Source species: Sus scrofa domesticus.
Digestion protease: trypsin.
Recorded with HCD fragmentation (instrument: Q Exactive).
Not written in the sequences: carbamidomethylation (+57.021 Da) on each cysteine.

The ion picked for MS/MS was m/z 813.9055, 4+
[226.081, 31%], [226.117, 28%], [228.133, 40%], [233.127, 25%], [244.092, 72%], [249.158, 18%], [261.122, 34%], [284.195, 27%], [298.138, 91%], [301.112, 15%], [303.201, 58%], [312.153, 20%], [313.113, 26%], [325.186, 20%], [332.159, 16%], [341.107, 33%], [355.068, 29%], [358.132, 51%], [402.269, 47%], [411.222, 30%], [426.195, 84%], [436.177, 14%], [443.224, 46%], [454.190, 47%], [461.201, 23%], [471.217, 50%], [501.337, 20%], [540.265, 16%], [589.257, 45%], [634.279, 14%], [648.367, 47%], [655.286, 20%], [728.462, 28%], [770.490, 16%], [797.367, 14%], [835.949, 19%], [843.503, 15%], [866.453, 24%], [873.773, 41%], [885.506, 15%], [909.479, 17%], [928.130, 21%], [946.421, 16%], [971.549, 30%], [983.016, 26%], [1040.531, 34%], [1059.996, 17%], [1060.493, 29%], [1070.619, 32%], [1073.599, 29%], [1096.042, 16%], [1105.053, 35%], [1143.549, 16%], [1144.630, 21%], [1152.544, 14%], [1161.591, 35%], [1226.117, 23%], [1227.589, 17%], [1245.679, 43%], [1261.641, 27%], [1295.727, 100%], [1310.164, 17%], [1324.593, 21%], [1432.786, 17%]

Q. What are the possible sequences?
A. GGENIYPAELEDFFHTHPQVQDVQVVGVK
ID confidence: 0.99

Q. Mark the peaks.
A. 226.08: b3-H2O, 226.12: int(PQ), 228.13: int(NI), 233.13: int(YP-CO), 244.09: b3, 261.12: int(YP), 298.14: int(PAE), 301.11: int(GEN), 303.20: y3, 325.19: int(PQV), 332.16: int(YPA), 341.11: b4-NH3, 358.13: b4, 402.27: y4, 411.22: int(PAEL), 443.22: a5, 454.19: b5-NH3, 461.20: int(YPAE), 471.22: b5, 501.34: y5, 540.27: int(PAELE), 634.28: b6, 648.37: y12^2+, 655.29: int(PAELED), 728.46: y7, 835.95: y15^2+, 873.77: y23^3+, 909.48: y16^2+, 928.13: y24^3+, 971.55: y9, 983.02: y17^2+, 1040.53: y18^2+, 1070.62: y10, 1096.04: y19-H2O^2+, 1105.05: y19^2+, 1161.59: y20^2+, 1226.12: y21^2+, 1261.64: y22^2+, 1295.73: y12, 1310.16: y23^2+, 1432.79: y13

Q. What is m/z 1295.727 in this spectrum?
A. The peak at m/z 1295.727 belongs to y12, i.e. the last 12 residues (PQVQDVQVVGVK), charge 1+.

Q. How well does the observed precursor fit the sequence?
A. The m/z calculates to 813.9045, so the error is +1.3 ppm.

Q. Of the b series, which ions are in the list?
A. b3, b4, b5 and b6.

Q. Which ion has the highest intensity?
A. m/z 1295.727 is y12: the last 12 residues (PQVQDVQVVGVK), charge 1+.